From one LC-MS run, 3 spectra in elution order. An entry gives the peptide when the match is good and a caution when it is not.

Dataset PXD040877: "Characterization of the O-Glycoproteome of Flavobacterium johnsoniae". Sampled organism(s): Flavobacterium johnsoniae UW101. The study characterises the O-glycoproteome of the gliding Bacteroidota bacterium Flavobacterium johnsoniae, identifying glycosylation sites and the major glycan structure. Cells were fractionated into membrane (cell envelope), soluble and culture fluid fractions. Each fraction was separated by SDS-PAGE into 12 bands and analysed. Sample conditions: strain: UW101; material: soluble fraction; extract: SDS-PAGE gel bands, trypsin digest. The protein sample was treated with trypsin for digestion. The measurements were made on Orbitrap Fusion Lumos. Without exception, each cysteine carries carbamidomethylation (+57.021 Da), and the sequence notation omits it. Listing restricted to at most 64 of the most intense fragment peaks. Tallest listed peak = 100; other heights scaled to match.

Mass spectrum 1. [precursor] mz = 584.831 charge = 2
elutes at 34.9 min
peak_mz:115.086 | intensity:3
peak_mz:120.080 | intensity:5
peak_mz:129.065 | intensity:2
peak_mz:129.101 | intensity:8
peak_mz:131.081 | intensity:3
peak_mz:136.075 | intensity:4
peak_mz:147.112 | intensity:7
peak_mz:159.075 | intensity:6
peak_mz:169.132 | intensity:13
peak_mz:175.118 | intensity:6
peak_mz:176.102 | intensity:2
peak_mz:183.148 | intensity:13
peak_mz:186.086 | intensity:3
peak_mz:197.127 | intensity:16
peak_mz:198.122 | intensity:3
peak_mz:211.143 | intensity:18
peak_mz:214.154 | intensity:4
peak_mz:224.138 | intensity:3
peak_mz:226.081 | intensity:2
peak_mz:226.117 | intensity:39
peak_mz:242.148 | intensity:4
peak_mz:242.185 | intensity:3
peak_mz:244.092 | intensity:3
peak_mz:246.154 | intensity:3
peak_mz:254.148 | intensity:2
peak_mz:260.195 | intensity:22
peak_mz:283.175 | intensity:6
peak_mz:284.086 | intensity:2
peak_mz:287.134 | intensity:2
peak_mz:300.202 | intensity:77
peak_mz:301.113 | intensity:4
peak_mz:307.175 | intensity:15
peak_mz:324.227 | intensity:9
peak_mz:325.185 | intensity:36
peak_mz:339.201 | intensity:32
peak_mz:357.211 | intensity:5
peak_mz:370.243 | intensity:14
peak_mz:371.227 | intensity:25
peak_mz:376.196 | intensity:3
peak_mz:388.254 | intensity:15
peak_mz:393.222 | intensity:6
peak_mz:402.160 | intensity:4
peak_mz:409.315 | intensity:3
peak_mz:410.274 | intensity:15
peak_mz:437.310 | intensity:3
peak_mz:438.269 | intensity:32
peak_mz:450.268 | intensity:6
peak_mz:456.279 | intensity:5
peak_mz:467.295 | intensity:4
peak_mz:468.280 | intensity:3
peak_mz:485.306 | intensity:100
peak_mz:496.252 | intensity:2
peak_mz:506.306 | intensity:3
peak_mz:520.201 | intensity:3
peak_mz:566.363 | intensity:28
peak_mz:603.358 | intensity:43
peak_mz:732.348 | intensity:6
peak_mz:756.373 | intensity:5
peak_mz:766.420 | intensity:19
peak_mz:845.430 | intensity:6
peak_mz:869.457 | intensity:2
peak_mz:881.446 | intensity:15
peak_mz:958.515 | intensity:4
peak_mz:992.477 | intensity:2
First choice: no confident match

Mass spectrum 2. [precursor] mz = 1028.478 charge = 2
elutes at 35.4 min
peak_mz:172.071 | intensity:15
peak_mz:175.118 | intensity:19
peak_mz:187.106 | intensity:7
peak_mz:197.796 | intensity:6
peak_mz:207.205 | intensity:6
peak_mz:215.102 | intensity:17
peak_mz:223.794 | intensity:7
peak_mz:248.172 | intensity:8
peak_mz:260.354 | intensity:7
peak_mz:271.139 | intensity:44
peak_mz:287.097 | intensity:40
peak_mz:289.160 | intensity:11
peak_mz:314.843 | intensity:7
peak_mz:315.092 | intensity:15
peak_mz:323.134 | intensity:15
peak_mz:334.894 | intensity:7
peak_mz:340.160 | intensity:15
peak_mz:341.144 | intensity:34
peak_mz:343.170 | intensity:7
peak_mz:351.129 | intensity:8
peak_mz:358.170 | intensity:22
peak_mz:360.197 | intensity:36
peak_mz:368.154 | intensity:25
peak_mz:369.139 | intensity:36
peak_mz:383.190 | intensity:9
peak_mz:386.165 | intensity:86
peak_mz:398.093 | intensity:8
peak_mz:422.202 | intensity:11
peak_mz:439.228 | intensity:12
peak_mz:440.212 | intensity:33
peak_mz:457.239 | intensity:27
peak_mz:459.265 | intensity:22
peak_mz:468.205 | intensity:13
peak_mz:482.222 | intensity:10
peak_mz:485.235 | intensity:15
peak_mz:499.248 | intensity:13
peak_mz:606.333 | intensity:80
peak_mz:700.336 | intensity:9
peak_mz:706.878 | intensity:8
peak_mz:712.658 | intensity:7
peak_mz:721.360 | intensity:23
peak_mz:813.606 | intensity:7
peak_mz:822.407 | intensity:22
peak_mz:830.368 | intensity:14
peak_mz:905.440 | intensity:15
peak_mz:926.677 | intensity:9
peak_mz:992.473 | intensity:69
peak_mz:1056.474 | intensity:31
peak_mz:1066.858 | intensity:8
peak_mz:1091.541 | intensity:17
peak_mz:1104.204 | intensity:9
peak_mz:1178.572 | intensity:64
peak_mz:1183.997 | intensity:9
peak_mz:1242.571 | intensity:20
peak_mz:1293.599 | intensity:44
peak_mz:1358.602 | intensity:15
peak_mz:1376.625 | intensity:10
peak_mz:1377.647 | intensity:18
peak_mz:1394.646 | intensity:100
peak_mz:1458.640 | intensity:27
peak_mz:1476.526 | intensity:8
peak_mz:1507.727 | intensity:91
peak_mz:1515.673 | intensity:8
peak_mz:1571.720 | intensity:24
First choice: VDNGVITDSVSM(ox)TDFVANR (almost certain, 99%)
Modifications: oxidation on M12; Elemental formula: C85H138N24O33S; Monoisotopic mass: 2054.9579 Da; Explained intensity: 73%; Backbone bonds with an ion: 13 of 18; From protein: Large ribosomal subunit protein uL15 (rplO, A5FN02); Protein positions: 87-105
Annotation:
peak_mz:172.071 | intensity:15 | ann:unassigned
peak_mz:175.118 | intensity:19 | ann:y1
peak_mz:187.106 | intensity:7 | ann:a2
peak_mz:197.796 | intensity:6 | ann:unassigned
peak_mz:207.205 | intensity:6 | ann:unassigned
peak_mz:215.102 | intensity:17 | ann:b2
peak_mz:223.794 | intensity:7 | ann:unassigned
peak_mz:248.172 | intensity:8 | ann:unassigned
peak_mz:260.354 | intensity:7 | ann:unassigned
peak_mz:271.139 | intensity:44 | ann:internal NGV
peak_mz:287.097 | intensity:40 | ann:internal DNG
peak_mz:289.160 | intensity:11 | ann:y2
peak_mz:314.843 | intensity:7 | ann:unassigned
peak_mz:315.092 | intensity:15 | ann:unassigned
peak_mz:323.134 | intensity:15 | ann:unassigned
peak_mz:334.894 | intensity:7 | ann:unassigned
peak_mz:340.160 | intensity:15 | ann:unassigned
peak_mz:341.144 | intensity:34 | ann:unassigned
peak_mz:343.170 | intensity:7 | ann:y3-NH3
peak_mz:351.129 | intensity:8 | ann:unassigned
peak_mz:358.170 | intensity:22 | ann:a4
peak_mz:360.197 | intensity:36 | ann:y3
peak_mz:368.154 | intensity:25 | ann:b4-H2O
peak_mz:369.139 | intensity:36 | ann:b4-NH3
peak_mz:383.190 | intensity:9 | ann:unassigned
peak_mz:386.165 | intensity:86 | ann:b4
peak_mz:398.093 | intensity:8 | ann:unassigned
peak_mz:422.202 | intensity:11 | ann:unassigned
peak_mz:439.228 | intensity:12 | ann:unassigned
peak_mz:440.212 | intensity:33 | ann:unassigned
peak_mz:457.239 | intensity:27 | ann:a5
peak_mz:459.265 | intensity:22 | ann:y4
peak_mz:468.205 | intensity:13 | ann:b5-NH3
peak_mz:482.222 | intensity:10 | ann:unassigned
peak_mz:485.235 | intensity:15 | ann:b5
peak_mz:499.248 | intensity:13 | ann:unassigned
peak_mz:606.333 | intensity:80 | ann:y5
peak_mz:700.336 | intensity:9 | ann:unassigned
peak_mz:706.878 | intensity:8 | ann:unassigned
peak_mz:712.658 | intensity:7 | ann:unassigned
peak_mz:721.360 | intensity:23 | ann:y6
peak_mz:813.606 | intensity:7 | ann:unassigned
peak_mz:822.407 | intensity:22 | ann:y7
peak_mz:830.368 | intensity:14 | ann:unassigned
peak_mz:905.440 | intensity:15 | ann:y8-CH4SO
peak_mz:926.677 | intensity:9 | ann:unassigned
peak_mz:992.473 | intensity:69 | ann:y9-CH4SO
peak_mz:1056.474 | intensity:31 | ann:y9
peak_mz:1066.858 | intensity:8 | ann:unassigned
peak_mz:1091.541 | intensity:17 | ann:y10-CH4SO
peak_mz:1104.204 | intensity:9 | ann:unassigned
peak_mz:1178.572 | intensity:64 | ann:y11-CH4SO
peak_mz:1183.997 | intensity:9 | ann:unassigned
peak_mz:1242.571 | intensity:20 | ann:y11
peak_mz:1293.599 | intensity:44 | ann:y12-CH4SO
peak_mz:1358.602 | intensity:15 | ann:unassigned
peak_mz:1376.625 | intensity:10 | ann:unassigned
peak_mz:1377.647 | intensity:18 | ann:unassigned
peak_mz:1394.646 | intensity:100 | ann:y13-CH4SO
peak_mz:1458.640 | intensity:27 | ann:y13
peak_mz:1476.526 | intensity:8 | ann:unassigned
peak_mz:1507.727 | intensity:91 | ann:y14-CH4SO
peak_mz:1515.673 | intensity:8 | ann:unassigned
peak_mz:1571.720 | intensity:24 | ann:y14

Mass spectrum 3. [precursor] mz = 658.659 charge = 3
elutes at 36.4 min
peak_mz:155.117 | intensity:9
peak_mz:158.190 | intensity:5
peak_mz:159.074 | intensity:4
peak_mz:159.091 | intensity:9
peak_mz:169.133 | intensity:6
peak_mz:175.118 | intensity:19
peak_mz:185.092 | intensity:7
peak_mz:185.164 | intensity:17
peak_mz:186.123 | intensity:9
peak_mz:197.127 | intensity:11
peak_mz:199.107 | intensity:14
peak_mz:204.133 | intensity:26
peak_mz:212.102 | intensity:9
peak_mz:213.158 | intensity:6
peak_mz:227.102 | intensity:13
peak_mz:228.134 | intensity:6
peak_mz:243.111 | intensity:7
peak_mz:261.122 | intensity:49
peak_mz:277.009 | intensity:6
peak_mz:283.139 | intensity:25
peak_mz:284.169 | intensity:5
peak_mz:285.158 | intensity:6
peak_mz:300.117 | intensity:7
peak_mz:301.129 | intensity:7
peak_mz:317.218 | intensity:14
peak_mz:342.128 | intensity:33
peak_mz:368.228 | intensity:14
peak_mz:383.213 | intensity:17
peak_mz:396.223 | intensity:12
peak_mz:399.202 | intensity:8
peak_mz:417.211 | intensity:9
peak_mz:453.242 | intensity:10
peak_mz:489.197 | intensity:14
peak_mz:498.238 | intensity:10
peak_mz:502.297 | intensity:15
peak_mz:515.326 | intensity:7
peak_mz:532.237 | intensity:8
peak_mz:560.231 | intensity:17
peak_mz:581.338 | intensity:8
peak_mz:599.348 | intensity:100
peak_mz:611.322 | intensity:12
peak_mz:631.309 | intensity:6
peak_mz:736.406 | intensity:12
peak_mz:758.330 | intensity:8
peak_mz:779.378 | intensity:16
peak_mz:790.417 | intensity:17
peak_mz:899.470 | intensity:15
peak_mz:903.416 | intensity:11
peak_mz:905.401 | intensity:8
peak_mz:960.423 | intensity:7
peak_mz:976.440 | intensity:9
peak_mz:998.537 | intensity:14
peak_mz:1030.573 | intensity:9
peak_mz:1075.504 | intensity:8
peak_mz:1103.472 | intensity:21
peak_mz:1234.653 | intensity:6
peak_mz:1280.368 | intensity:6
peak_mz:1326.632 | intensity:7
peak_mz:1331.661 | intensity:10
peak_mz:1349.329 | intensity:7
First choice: (+26)-DFKPEDFAVYHPGGALGK (more likely than not, 80%)
Annotation:
peak_mz:155.117 | intensity:9 | ann:unassigned
peak_mz:158.190 | intensity:5 | ann:unassigned
peak_mz:159.074 | intensity:4 | ann:unassigned
peak_mz:159.091 | intensity:9 | ann:unassigned
peak_mz:169.133 | intensity:6 | ann:unassigned
peak_mz:175.118 | intensity:19 | ann:unassigned
peak_mz:185.092 | intensity:7 | ann:unassigned
peak_mz:185.164 | intensity:17 | ann:unassigned
peak_mz:186.123 | intensity:9 | ann:y2-H2O
peak_mz:197.127 | intensity:11 | ann:unassigned
peak_mz:199.107 | intensity:14 | ann:internal PE-CO
peak_mz:204.133 | intensity:26 | ann:y2
peak_mz:212.102 | intensity:9 | ann:internal PGG
peak_mz:213.158 | intensity:6 | ann:unassigned
peak_mz:227.102 | intensity:13 | ann:internal PE
peak_mz:228.134 | intensity:6 | ann:unassigned
peak_mz:243.111 | intensity:7 | ann:unassigned
peak_mz:261.122 | intensity:49 | ann:a2
peak_mz:277.009 | intensity:6 | ann:unassigned
peak_mz:283.139 | intensity:25 | ann:internal PGGA
peak_mz:284.169 | intensity:5 | ann:unassigned
peak_mz:285.158 | intensity:6 | ann:unassigned
peak_mz:300.117 | intensity:7 | ann:unassigned
peak_mz:301.129 | intensity:7 | ann:internal YH
peak_mz:317.218 | intensity:14 | ann:y3
peak_mz:342.128 | intensity:33 | ann:internal PED
peak_mz:368.228 | intensity:14 | ann:unassigned
peak_mz:383.213 | intensity:17 | ann:unassigned
peak_mz:396.223 | intensity:12 | ann:internal PGGAL
peak_mz:399.202 | intensity:8 | ann:b3-H2O
peak_mz:417.211 | intensity:9 | ann:b3
peak_mz:453.242 | intensity:10 | ann:internal PGGALG
peak_mz:489.197 | intensity:14 | ann:internal PEDF
peak_mz:498.238 | intensity:10 | ann:unassigned
peak_mz:502.297 | intensity:15 | ann:y6
peak_mz:515.326 | intensity:7 | ann:unassigned
peak_mz:532.237 | intensity:8 | ann:unassigned
peak_mz:560.231 | intensity:17 | ann:internal PEDFA
peak_mz:581.338 | intensity:8 | ann:unassigned
peak_mz:599.348 | intensity:100 | ann:y7
peak_mz:611.322 | intensity:12 | ann:unassigned
peak_mz:631.309 | intensity:6 | ann:unassigned
peak_mz:736.406 | intensity:12 | ann:y8
peak_mz:758.330 | intensity:8 | ann:b6
peak_mz:779.378 | intensity:16 | ann:y15^2
peak_mz:790.417 | intensity:17 | ann:unassigned
peak_mz:899.470 | intensity:15 | ann:y9
peak_mz:903.416 | intensity:11 | ann:unassigned
peak_mz:905.401 | intensity:8 | ann:b7
peak_mz:960.423 | intensity:7 | ann:unassigned
peak_mz:976.440 | intensity:9 | ann:b8
peak_mz:998.537 | intensity:14 | ann:y10
peak_mz:1030.573 | intensity:9 | ann:unassigned
peak_mz:1075.504 | intensity:8 | ann:b9
peak_mz:1103.472 | intensity:21 | ann:unassigned
peak_mz:1234.653 | intensity:6 | ann:unassigned
peak_mz:1280.368 | intensity:6 | ann:unassigned
peak_mz:1326.632 | intensity:7 | ann:unassigned
peak_mz:1331.661 | intensity:10 | ann:y13
peak_mz:1349.329 | intensity:7 | ann:unassigned